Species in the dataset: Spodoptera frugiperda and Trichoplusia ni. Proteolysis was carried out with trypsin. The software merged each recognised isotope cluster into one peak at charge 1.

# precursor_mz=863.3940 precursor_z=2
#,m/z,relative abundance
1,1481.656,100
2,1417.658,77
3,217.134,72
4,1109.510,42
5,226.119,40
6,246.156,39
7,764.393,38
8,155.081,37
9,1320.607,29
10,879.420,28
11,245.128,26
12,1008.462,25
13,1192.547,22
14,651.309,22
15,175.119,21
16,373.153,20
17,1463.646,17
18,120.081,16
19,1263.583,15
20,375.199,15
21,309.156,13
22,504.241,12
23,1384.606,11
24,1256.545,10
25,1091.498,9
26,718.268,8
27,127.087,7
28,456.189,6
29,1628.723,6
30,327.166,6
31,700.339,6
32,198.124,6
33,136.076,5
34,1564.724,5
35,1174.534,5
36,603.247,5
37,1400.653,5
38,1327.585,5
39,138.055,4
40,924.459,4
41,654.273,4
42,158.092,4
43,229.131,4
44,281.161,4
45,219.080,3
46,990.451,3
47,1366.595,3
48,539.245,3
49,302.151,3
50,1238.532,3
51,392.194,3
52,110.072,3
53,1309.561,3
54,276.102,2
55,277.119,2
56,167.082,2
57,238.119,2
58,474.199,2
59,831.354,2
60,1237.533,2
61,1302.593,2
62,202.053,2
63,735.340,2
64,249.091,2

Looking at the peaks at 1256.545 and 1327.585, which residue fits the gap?
gap=71.040; residue=alanine (A); residue mass=71.037

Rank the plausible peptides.
  PFPGAM[+15.9949]TEDLFEEAR (prob. 99%)

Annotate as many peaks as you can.
175.119: y1 | 246.156: y2 | 375.199: y3 | 504.241: y4 | 651.309: y5 | 764.393: y6 | 879.420: y7 | 1008.462: y8 | 1109.510: y9 | 1256.545: y10 | 1327.585: y11 | 1384.606: y12 | 1481.656: y13 | 1628.723: y14 | 245.128: b2 | 158.092: y1-NH3 | 229.131: y2-NH3 | 990.451: y8-H2O | 1091.498: y9-H2O | 1192.547: y10-CH4SO | 1238.532: y10-H2O | 1263.583: y11-CH4SO | 1309.561: y11-H2O | 1320.607: y12-CH4SO | 1366.595: y12-H2O | 1417.658: y13-CH4SO | 1463.646: y13-H2O | 1564.724: y14-CH4SO | 217.134: a2 | 127.087: internal-PG-CO | 155.081: internal-PG | 219.080: internal-AM[+15.9949] | 226.119: internal-PGA | 249.091: internal-M[+15.9949]T | 276.102: internal-GAM[+15.9949] | 277.119: internal-FE | 302.151: internal-FPG | 373.153: internal-PGAM[+15.9949] | 474.199: internal-PGAM[+15.9949]T | 603.247: internal-PGAM[+15.9949]TE | 120.081: F immonium

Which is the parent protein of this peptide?
5'-3' exoribonuclease 1 (LOC118281725, A0A9R0F1X0, Spodoptera frugiperda), residues 1161 to 1175; number of other genes with the same peptide: 1.

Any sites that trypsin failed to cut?
Missed cleavages: none.